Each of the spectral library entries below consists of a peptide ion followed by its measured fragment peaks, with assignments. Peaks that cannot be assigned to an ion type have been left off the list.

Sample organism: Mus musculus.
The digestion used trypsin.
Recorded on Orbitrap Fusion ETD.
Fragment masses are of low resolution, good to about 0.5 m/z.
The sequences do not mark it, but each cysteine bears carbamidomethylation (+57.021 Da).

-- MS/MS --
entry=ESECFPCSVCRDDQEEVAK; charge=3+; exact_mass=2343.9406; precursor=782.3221
pk 920.53 277 = y15^2,
pk 847.00 999 = y14^2,
pk 798.38 38 = y13^2,
pk 764.49 210 = b12^2,
pk 667.51 80 = y16^3,
pk 625.41 93 = y10^2
Confidence in the match: 0.99